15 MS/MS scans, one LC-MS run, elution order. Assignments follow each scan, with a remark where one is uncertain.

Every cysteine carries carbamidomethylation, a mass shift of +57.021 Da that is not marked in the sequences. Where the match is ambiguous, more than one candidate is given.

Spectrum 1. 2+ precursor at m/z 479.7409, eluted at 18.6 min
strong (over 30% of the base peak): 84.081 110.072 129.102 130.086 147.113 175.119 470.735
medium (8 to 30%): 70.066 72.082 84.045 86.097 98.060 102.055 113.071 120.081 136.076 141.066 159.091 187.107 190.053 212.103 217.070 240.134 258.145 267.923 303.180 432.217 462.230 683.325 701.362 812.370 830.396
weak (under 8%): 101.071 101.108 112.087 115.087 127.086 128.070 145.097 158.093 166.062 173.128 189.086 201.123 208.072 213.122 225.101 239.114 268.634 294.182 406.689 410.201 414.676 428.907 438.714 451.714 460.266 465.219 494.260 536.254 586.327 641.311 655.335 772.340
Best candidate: (ac)-RHEAFEK (leaning, 70%); else another sequence or form (doubtful, 30%)
Fragment annotation: y1 = 147.11, y4 = 494.26, b3 = 465.22, b4 = 536.25, b4²⁺ = 268.63, b5 = 683.33, b6 = 812.37, b6²⁺ = 406.69, y1-H2O = 129.10, y1-NH3 = 130.09, y2-H2O = 258.15, a5 = 655.34, prec-H2O²⁺ = 470.74, E-H2O immonium = 84.05, K-NH3 immonium = 84.08, K immonium = 101.11, E immonium = 102.06, H immonium = 110.07, R-NH3 immonium = 112.09, F immonium = 120.08

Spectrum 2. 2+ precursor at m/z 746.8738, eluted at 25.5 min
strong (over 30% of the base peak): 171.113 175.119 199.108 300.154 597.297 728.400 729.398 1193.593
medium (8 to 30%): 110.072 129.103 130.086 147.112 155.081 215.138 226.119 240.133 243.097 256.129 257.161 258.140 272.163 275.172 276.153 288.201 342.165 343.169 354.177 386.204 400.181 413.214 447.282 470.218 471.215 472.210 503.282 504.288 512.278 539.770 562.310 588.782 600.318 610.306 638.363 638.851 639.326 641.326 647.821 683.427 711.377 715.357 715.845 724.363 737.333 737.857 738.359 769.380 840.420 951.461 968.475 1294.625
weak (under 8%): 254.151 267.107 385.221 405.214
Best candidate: (+26)-TATPQQAQEVHEK (fairly confident, 85%); else another sequence or form (doubtful, 15%)
Modifications: an acetaldehyde adduct on the N-terminus; Precursor mass error: +0.9 ppm; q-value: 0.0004; Protein: Triosephosphate isomerase (Tpi1, P17751); Protein positions: 176-188
Fragment annotation: y1 = 147.11, y2 = 276.15, y3 = 413.21, y4 = 512.28, y5 = 641.33, y6 = 769.38, y7 = 840.42, y8 = 968.48, y10 = 1193.59, y10²⁺ = 597.30, y11 = 1294.63, y11²⁺ = 647.82, b2 = 199.11, b3 = 300.15, b7 = 724.36, y1-H2O = 129.10, y1-NH3 = 130.09, y8-NH3 = 951.46, y9-H2O²⁺ = 539.77, y10-NH3²⁺ = 588.78, a2 = 171.11, a3 = 272.16, prec-H2O²⁺ = 737.86, prec-NH3²⁺ = 738.36, internal-PQ = 226.12, internal-HE = 267.11, internal-PQQ = 354.18, H immonium = 110.07

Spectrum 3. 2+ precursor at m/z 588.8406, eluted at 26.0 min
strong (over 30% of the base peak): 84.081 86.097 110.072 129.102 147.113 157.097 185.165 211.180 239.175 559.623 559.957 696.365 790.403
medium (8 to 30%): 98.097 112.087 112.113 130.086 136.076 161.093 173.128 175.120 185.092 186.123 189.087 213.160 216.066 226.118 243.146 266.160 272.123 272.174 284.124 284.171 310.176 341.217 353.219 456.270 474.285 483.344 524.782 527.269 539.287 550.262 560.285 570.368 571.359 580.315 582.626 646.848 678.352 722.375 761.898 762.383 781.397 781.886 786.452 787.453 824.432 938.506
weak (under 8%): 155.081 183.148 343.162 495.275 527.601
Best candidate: (+26)-VINKPVSEHK (fairly confident, 90%)
Modifications: an acetaldehyde adduct on the N-terminus; Precursor mass error: +0.3 ppm; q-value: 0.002; Protein: NAD-dependent malic enzyme, mitochondrial (Me2, Q99KE1); Protein positions: 297-306
Fragment annotation: y1 = 147.11, y2 = 284.17, y6 = 696.37, y8 = 938.51, b2 = 239.18, b3 = 353.22, y1-H2O = 129.10, y1-NH3 = 130.09, y2-H2O = 266.16, y6-H2O = 678.35, a1 = 98.10, a2 = 211.18, internal-PVSEH = 550.26, K-NH3 immonium = 84.08, L/I immonium = 86.10, H immonium = 110.07

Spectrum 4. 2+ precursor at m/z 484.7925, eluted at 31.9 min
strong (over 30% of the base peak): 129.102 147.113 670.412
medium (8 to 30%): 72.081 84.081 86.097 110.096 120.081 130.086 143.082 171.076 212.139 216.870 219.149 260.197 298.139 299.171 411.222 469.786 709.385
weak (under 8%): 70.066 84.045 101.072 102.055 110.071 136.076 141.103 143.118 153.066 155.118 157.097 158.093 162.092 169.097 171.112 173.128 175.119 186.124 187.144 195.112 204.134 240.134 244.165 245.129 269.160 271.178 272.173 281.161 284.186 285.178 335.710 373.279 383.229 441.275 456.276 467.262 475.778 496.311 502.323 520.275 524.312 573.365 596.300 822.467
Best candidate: (+26)-SGKPAELLK (tentative, 60%); else another sequence or form (tentative, 40%)
Fragment annotation: y1 = 147.11, y2 = 260.20, y3 = 373.28, y4 = 502.32, y5 = 573.37, y6 = 670.41, y6²⁺ = 335.71, b2 = 171.08, b3 = 299.17, b5 = 467.26, b6 = 596.30, b7 = 709.39, b8 = 822.47, y1-H2O = 129.10, y1-NH3 = 130.09, b2-H2O = 153.07, b3-H2O = 281.16, a2 = 143.08, a3 = 271.18, internal-PAE = 298.14, internal-PAEL = 411.22, P immonium = 70.07, E-H2O immonium = 84.05, K-NH3 immonium = 84.08, L/I immonium = 86.10, E immonium = 102.06

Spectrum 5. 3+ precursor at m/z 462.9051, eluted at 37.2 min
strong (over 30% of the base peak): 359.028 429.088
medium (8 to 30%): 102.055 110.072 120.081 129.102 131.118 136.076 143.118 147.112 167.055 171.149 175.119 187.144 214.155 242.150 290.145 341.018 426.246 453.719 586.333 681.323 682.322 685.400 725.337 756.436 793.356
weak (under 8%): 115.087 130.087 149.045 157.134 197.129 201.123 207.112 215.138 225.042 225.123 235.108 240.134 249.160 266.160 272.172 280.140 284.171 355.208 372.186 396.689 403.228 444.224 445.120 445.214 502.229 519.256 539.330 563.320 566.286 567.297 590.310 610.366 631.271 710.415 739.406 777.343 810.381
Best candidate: (ac)-KSNFEEALAAHK (tentative, 60%); else another sequence or form (tentative, 40%)
Fragment annotation: y1 = 147.11, y2 = 284.17, y3 = 355.21, y4 = 426.25, y5 = 539.33, y6 = 610.37, y7 = 739.41, b3 = 372.19, b4 = 519.26, b6 = 777.34, y1-H2O = 129.10, y1-NH3 = 130.09, y2-H2O = 266.16, b2-H2O = 240.13, b4-NH3 = 502.23, b5-NH3 = 631.27, a1 = 143.12, internal-AAH = 280.14, E immonium = 102.06, H immonium = 110.07, F immonium = 120.08

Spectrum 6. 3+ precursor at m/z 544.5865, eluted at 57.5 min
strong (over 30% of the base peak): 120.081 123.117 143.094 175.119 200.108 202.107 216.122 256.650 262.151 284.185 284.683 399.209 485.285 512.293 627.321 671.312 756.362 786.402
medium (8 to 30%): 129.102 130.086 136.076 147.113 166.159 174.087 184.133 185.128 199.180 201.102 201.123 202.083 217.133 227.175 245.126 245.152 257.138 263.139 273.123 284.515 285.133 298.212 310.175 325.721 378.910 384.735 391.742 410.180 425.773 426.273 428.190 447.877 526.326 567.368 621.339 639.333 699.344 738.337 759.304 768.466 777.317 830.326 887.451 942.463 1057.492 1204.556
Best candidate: (ac)-TFHFDSVEDIHSR (fairly confident, 85%); else another sequence or form (doubtful, 15%)
Modifications: acetylation on the N-terminus; Precursor mass error: +0.1 ppm; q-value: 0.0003; Protein: Leukocyte elastase inhibitor A (Serpinb1a, Q9D154); Protein positions: 57-69
Fragment annotation: y1 = 175.12, y2 = 262.15, y3 = 399.21, y3²⁺ = 200.11, y4 = 512.29, y4²⁺ = 256.65, y5 = 627.32, y6 = 756.36, y8 = 942.46, y9 = 1057.49, y10 = 1204.56, y11²⁺ = 671.31, y11³⁺ = 447.88, b3 = 428.19, b6 = 777.32, y2-NH3 = 245.13, b2-H2O = 273.12, b3-H2O = 410.18, b6-H2O = 759.30, a2 = 263.14, F immonium = 120.08

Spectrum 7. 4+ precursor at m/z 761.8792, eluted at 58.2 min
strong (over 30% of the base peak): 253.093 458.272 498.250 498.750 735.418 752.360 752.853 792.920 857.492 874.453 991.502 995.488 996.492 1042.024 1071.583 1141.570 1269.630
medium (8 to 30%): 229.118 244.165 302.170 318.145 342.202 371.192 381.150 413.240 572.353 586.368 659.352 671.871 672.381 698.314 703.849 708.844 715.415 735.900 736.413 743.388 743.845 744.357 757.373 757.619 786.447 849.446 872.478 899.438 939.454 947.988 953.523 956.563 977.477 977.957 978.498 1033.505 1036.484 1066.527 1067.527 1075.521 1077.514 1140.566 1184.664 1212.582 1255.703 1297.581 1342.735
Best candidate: RLGWETPLHFDHSTYTETHYGQVLR selected as M+1 (fairly confident, 90%)
Modifications: none; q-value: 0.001; Protein: Myosin XVB (Myo15b, I7HPW8); Protein positions: 2813-2837
Fragment annotation: y5 = 572.35, y6 = 735.42, y7 = 872.48, b6 = 743.39, b8 = 953.52, b18-H2O²⁺ = 1077.51, prec-NH3⁴⁺ = 757.37, prec-NH3⁴⁺ 13C = 757.62

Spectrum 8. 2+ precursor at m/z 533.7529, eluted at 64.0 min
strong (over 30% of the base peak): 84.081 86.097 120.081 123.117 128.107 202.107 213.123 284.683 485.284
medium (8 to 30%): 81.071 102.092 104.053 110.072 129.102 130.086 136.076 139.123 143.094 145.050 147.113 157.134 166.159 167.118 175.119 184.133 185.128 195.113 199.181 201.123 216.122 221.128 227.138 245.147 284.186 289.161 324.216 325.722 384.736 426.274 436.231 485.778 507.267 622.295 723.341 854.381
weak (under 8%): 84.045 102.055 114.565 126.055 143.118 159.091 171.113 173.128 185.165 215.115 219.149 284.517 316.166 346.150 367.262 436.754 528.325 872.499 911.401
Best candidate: (ac)-LGMTDAFGGR (fairly confident, 85%); else another sequence or form (doubtful, 15%)
Modifications: acetylation on the N-terminus; Precursor mass error: -0.1 ppm; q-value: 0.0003
Fragment annotation: y1 = 175.12, y3 = 289.16, y4 = 436.23, y5 = 507.27, y6 = 622.30, y7 = 723.34, y8 = 854.38, y9 = 911.40, b2 = 213.12, y2-NH3 = 215.12, b2-H2O = 195.11, a1 = 128.11, a2 = 185.13, a3 = 316.17, L/I immonium = 86.10, M immonium = 104.05, F immonium = 120.08

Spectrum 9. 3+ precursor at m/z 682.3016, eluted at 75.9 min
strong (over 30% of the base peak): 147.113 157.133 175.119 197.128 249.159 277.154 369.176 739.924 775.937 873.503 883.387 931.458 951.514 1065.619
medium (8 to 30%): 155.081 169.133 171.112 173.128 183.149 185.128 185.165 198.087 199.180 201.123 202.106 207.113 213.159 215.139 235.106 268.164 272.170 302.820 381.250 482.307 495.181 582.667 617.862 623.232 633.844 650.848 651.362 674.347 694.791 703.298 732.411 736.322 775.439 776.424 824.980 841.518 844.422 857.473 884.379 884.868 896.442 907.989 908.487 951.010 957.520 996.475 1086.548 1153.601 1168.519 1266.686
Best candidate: no confident match

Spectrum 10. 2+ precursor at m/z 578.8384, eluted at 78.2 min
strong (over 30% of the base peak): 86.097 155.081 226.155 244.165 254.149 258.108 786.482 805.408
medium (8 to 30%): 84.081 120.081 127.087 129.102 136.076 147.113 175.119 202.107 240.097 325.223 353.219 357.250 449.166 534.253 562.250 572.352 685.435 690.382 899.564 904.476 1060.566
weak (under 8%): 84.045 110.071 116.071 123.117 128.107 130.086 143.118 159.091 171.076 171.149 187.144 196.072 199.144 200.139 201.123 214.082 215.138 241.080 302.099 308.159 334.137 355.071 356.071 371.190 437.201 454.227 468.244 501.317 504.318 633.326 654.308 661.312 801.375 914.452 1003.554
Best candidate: (ac)-TNITLANVIR (fairly confident, 85%); else another sequence or form (doubtful, 15%)
Modifications: acetylation on the N-terminus; Precursor mass error: +0.9 ppm; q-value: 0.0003; Protein: Actin-binding protein WASF2 (Wasf2, Q8BH43); Protein positions: 29-38
Fragment annotation: y1 = 175.12, y4 = 501.32, y5 = 572.35, y6 = 685.44, y7 = 786.48, y8 = 899.56, b2 = 258.11, b3 = 371.19, b2-H2O = 240.10, b2-NH3 = 241.08, b4-H2O = 454.23, a1 = 116.07, L/I immonium = 86.10

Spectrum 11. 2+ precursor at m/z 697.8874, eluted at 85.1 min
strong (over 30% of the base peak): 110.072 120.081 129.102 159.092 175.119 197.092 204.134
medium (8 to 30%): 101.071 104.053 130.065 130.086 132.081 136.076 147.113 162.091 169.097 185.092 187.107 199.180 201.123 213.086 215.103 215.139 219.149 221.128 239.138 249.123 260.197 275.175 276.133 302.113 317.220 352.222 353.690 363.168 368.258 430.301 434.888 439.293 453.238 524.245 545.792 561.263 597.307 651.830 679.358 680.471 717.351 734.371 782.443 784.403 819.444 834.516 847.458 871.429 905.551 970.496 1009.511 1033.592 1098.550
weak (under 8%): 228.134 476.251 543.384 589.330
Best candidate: (ac)-ATFQAYQILIGK (fairly confident, 90%)
Modifications: acetylation on the N-terminus; Precursor mass error: -0.2 ppm; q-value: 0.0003; Protein: Annexin A13 (Anxa13, Q99JG3); Protein positions: 208-219
Fragment annotation: y1 = 147.11, y2 = 204.13, y3 = 317.22, y4 = 430.30, y5 = 543.38, y7 = 834.52, y8 = 905.55, y9 = 1033.59, b2 = 215.10, b5 = 561.26, y1-H2O = 129.10, y1-NH3 = 130.09, b2-H2O = 197.09, a2 = 187.11, internal-QAY = 363.17, internal-AYQI = 476.25, Q immonium = 101.07, F immonium = 120.08, Y immonium = 136.08

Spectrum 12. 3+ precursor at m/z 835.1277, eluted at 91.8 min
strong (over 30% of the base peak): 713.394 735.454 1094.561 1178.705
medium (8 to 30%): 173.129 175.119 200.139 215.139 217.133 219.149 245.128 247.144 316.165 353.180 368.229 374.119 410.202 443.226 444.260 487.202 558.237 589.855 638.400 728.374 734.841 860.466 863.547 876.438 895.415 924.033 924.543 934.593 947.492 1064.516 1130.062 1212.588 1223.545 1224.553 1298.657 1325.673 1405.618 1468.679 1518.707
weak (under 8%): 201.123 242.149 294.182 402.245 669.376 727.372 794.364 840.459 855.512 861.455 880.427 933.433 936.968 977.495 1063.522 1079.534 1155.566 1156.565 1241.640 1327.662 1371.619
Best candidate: (ac)-DTDIAVHTFLGIPFAKPPVGPLR (leaning, 65%); else another sequence or form (doubtful, 35%)
Fragment annotation: y1 = 175.12, y6 = 638.40, y7 = 735.45, y7²⁺ = 368.23, y8 = 863.55, y11 = 1178.71, y11²⁺ = 589.86, y16²⁺ = 855.51, y17²⁺ = 924.03, b3 = 374.12, b4 = 487.20, b5 = 558.24, b7 = 794.36, b8 = 895.42, b10 = 1155.57, b11 = 1212.59, b12 = 1325.67, internal-PPV = 294.18, internal-PFA = 316.17, internal-PFAK = 444.26, y17²⁺ 13C = 924.54, b10 13C = 1156.57

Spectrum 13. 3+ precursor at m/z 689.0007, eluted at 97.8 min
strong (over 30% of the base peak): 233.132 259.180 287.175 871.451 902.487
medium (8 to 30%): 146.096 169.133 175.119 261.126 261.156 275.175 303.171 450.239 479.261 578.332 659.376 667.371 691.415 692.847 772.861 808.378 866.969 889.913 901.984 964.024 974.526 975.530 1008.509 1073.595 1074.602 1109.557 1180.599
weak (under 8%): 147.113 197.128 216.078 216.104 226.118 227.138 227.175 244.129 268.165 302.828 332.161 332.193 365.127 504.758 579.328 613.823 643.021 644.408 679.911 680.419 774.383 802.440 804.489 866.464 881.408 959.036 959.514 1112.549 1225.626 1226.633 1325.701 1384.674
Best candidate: (+26)-FLYACGFATHPDEELLR (leaning, 65%); else another sequence or form (doubtful, 35%)
Fragment annotation: y1 = 175.12, y5 = 659.38, y7 = 871.45, y8 = 1008.51, y8²⁺ = 504.76, y9 = 1109.56, y10 = 1180.60, y12 = 1384.67, y12²⁺ = 692.85, y13²⁺ = 772.86, y14²⁺ = 808.38, y15²⁺ = 889.91, b2 = 287.18, b3 = 450.24, a1 = 146.10, a2 = 259.18, internal-LL = 227.18, internal-CGF = 365.13

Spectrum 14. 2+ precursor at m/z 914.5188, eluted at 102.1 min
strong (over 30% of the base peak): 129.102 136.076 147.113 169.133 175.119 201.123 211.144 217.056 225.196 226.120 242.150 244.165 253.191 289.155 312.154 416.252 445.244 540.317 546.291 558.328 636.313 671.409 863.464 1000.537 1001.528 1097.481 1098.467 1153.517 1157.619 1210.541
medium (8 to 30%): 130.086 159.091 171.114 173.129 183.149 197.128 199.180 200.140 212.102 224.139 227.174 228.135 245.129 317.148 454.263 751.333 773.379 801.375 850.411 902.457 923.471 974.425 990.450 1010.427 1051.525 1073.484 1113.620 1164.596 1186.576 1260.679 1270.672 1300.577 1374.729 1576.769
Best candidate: (+26)-LLSNPLLQTYLPNSTK (tentative, 40%); else another sequence or form (tentative, 60%)
Fragment annotation: y1 = 147.11, y5 = 546.29, y8 = 923.47, y9 = 1051.53, b2 = 253.19, b4 = 454.26, y1-H2O = 129.10, y1-NH3 = 130.09, y11-NH3 = 1260.68, a2 = 225.20, Y immonium = 136.08

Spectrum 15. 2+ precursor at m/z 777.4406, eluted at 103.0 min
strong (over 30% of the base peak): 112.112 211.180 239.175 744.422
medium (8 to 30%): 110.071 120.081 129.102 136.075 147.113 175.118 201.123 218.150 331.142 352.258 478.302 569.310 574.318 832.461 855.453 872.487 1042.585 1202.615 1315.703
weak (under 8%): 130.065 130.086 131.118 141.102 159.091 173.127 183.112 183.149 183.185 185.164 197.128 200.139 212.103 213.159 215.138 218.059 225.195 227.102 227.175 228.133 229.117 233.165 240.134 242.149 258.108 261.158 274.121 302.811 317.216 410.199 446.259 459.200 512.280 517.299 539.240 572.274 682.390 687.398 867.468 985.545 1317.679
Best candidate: (+26)-VLLCGLQGLGAEVAK (fairly confident, 90%)
Modifications: an acetaldehyde adduct on the N-terminus; Precursor mass error: +1.3 ppm; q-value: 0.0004
Fragment annotation: y1 = 147.11, y2 = 218.15, y3 = 317.22, y4 = 446.26, y5 = 517.30, y6 = 574.32, y7 = 687.40, y8 = 744.42, y9 = 872.49, y11 = 1042.59, y12 = 1202.62, y13 = 1315.70, b2 = 239.18, b3 = 352.26, b4 = 512.28, b5 = 569.31, b6 = 682.39, b8 = 867.47, y1-H2O = 129.10, y1-NH3 = 130.09, y2-H2O = 200.14, y2-NH3 = 201.12, y9-NH3 = 855.45, a2 = 211.18, internal-CG = 218.06, internal-LL = 227.18, internal-GLG = 228.13, internal-EV = 229.12, internal-LQ = 242.15, internal-GAE = 258.11, internal-LC = 274.12, internal-LCG = 331.14, internal-CGLQ = 459.20

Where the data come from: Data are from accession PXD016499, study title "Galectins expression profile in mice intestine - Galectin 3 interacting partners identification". The sample was prepared from Mus musculus. The sample: strain: C57BL/6; material: jejunum enterocytes. Digestion of the proteins employed trypsin. Fragment ions were generated by HCD.